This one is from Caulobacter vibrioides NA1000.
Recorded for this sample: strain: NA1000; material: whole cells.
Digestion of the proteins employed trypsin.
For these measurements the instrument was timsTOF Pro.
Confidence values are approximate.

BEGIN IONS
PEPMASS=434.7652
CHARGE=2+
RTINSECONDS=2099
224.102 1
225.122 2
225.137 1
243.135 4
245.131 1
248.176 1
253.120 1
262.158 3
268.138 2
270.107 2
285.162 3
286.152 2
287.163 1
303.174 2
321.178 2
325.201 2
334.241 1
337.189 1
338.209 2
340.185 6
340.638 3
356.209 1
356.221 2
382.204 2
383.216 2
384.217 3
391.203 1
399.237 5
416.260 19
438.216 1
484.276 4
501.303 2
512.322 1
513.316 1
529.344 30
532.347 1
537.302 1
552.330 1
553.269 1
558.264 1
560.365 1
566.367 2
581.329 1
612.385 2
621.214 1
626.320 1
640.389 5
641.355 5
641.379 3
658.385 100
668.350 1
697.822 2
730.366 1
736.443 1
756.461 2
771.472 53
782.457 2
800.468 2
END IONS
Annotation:
225.122,int(IE-H2O)
243.135,int(IE)
286.152,y_2-NH3
303.174,y_2
321.178,y_5-NH3^2+
340.185,b_3
399.237,y_3-NH3
416.260,y_3
484.276,int(EILQ)
512.322,y_4-NH3
529.344,y_4
641.355,y_5-NH3
658.385,y_5
771.472,y_6
Assignment: PIEILQR (confident)
Elemental formula: C39H69N11O11
Calculated mass: 867.5178 Da
Explained intensity: 75%
Bonds covered: 5 of 6
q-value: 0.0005
From protein: Chromosome-partitioning protein ParB (parB, B8GW30)
Residues whose order the peaks leave open: Q6-R7